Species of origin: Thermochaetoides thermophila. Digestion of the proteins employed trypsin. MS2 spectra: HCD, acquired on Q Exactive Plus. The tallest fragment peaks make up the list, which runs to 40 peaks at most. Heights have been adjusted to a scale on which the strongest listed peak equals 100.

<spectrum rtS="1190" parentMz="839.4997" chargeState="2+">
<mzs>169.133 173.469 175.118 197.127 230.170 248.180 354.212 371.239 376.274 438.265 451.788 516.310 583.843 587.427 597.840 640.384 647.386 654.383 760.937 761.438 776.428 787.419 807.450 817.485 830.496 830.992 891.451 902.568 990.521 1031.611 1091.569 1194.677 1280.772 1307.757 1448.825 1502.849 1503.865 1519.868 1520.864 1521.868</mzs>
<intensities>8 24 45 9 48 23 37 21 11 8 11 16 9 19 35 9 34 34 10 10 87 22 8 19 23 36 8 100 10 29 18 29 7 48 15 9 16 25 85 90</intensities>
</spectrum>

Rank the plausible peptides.
#1 (+229.16)-K(+229.16)TVDEYLPVR, confident, 99%

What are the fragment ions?
169.133 is internal PV-28; 175.118 is y1; 197.127 is internal PV; 230.170 is intact tag; 354.212 is y3-17; 371.239 is y3; 516.310 is b5(2+); 587.427 is b1; 597.840 is b6(2+); 647.386 is y5; 654.383 is b7(2+); 776.428 is y6; 830.496 is prec-18(2+); 830.992 is prec-17(2+); 891.451 is y7; 902.568 is b4; 990.521 is y8; 1031.611 is b5; 1091.569 is y9; 1194.677 is b6; 1307.757 is b7; 1503.865 is b9

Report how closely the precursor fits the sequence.
Theory gives m/z 839.5006; the error is then -1.1 ppm.

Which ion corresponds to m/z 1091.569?
m/z 1091.569 is assigned as y9, that is, the last 9 residues (TVDEYLPVR), charge 1+.

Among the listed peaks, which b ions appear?
b1, b4, b5, b6, b7 and b9.